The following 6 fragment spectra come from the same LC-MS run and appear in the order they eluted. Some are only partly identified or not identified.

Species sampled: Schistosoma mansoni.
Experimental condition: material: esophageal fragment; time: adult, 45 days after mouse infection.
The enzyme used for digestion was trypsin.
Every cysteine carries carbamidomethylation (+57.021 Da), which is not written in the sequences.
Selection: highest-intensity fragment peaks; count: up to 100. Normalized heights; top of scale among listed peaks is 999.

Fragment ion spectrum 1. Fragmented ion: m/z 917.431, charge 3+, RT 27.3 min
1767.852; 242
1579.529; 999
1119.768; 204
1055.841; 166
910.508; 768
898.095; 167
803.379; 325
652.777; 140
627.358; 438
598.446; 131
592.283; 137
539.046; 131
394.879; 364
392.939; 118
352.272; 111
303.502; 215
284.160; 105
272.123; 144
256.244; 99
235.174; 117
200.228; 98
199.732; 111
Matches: no peptide assigned

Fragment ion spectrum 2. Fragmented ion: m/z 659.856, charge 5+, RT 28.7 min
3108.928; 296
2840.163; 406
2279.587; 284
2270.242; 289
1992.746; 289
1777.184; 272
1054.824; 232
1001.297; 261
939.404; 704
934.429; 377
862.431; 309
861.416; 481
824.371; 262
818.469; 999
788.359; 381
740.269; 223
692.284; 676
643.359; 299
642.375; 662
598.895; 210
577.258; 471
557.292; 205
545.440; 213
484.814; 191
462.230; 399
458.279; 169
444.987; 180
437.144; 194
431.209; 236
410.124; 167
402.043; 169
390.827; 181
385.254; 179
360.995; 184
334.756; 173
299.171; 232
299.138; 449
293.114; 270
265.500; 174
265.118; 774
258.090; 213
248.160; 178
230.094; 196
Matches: {"CDKEDSCYYEPCADHATCVNKDDETGR": "60%"}
Marked peaks:
mz,ion
692.284,y(6)
577.258,y(5)
462.230,y(4)
934.429,y(8)

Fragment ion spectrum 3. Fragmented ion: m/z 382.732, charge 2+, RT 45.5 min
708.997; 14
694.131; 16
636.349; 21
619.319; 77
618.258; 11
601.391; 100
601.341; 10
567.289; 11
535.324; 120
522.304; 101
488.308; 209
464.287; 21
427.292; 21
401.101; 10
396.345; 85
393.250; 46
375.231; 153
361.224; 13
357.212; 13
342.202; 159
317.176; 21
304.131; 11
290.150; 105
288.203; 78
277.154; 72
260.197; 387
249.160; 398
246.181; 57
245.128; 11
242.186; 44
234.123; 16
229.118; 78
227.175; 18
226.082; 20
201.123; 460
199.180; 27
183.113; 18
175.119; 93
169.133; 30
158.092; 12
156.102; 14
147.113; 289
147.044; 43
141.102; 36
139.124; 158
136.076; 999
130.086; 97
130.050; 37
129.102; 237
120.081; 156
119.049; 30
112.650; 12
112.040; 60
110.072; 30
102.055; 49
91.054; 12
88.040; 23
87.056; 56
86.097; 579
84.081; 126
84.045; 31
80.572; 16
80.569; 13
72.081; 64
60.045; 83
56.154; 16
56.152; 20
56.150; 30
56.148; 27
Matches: no peptide assigned

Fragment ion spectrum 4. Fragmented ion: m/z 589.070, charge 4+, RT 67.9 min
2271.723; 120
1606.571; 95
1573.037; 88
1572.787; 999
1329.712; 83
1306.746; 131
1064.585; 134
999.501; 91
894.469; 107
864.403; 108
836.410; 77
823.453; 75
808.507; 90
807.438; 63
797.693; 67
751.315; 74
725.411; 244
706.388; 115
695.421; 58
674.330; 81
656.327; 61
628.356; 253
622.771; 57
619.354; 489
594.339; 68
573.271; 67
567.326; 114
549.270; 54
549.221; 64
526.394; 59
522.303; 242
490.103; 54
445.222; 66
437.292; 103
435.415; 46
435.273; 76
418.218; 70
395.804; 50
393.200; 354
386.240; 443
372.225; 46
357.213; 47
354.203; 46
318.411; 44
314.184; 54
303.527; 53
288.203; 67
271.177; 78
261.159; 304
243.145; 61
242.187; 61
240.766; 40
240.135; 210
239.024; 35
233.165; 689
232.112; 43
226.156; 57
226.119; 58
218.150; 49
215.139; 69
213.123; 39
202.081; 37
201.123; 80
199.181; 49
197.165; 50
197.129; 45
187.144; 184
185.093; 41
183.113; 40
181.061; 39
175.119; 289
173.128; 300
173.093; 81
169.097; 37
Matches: unassigned

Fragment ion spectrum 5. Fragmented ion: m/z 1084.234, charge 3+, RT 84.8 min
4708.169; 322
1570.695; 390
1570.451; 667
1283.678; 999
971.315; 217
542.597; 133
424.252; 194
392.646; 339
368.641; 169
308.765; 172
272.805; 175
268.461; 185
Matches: no peptide assigned

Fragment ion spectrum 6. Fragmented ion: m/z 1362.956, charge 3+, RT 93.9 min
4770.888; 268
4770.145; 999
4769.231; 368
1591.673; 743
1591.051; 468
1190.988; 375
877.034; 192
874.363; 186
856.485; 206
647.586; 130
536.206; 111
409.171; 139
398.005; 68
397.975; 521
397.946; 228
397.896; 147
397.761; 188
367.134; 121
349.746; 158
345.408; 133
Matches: no reliable match